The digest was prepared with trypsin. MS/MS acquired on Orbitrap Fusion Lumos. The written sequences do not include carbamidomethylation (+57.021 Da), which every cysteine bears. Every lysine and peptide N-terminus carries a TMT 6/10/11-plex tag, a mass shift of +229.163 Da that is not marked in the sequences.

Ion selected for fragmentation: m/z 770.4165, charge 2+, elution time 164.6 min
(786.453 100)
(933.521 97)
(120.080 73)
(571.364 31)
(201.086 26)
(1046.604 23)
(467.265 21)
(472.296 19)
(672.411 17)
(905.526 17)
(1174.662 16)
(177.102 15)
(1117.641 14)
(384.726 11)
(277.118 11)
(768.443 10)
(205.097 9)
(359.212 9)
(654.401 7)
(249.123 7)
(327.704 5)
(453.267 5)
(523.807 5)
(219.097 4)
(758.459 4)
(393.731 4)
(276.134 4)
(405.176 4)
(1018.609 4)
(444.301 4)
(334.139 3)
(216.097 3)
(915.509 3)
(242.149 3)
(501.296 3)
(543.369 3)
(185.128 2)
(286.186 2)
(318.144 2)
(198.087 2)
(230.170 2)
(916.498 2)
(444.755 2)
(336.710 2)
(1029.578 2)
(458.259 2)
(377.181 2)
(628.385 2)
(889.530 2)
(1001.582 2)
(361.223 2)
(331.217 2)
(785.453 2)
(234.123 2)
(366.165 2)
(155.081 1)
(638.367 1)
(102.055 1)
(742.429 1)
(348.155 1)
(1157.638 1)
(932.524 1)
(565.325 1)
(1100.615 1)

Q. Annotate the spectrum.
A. 219.097 y2 +EA, 366.165 y3 +F, 359.212 b1 +E, 472.296 b2 +I, 571.364 b3 +V, 672.411 b4 +T, 786.453 b5 +N, 933.521 b6 +F, 1046.604 b7 +L, 1117.641 b8 +A, 1174.662 b9 +G, 201.086 y2-H2O, 348.155 y3-H2O, 405.176 y4-H2O, 654.401 b4-H2O, 768.443 b5-H2O, 915.509 b6-H2O, 916.498 b6-NH3, 1029.578 b7-NH3, 1100.615 b8-NH3, 1157.638 b9-NH3, 331.217 a1, 444.301 a2, 543.369 a3, 758.459 a5, 905.526 a6, 1018.609 a7, 177.102 int(GF-CO), 185.128 int(LA), 198.087 int(TN-H2O), 205.097 int(GF), 216.097 int(TN), 242.149 int(LAG), 249.123 int(FE-CO), 276.134 int(AGF), 277.118 int(FE), 334.139 int(GFE), 102.055 Imm-E, 120.080 Imm-F, 230.170 intact tag

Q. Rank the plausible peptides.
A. EIVTNFLAGFEA
How sure: firm, 99%

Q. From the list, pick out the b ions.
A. b1, b2, b3, b4, b5, b6, b7, b8 and b9.

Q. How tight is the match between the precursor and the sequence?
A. Theoretical m/z 770.4165; mass error +0.1 ppm.